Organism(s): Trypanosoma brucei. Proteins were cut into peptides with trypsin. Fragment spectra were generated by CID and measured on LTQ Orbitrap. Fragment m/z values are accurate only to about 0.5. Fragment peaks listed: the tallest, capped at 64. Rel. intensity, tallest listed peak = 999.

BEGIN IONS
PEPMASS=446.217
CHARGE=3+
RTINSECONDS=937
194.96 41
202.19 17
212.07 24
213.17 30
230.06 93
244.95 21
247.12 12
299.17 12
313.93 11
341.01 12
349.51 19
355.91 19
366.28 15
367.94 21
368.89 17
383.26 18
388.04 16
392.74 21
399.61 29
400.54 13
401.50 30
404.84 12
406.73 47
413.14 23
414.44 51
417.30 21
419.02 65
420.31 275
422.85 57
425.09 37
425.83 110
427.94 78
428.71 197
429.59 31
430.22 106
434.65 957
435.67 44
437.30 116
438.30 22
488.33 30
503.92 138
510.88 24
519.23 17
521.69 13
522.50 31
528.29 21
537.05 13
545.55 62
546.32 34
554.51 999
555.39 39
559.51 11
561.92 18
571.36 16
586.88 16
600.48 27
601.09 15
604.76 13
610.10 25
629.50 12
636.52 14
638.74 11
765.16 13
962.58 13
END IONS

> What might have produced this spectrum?
TQTLQGHNYM[Oxidation]K
Confidence in the match: 99%

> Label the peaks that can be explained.
212.07 b(2)-H2O; 213.17 b(2)-NH3; 230.06 b(2); 503.92 y(8)^2+; 522.50 b(9)^2+; 554.51 y(9)^2+

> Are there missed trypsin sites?
Missed sites: 0.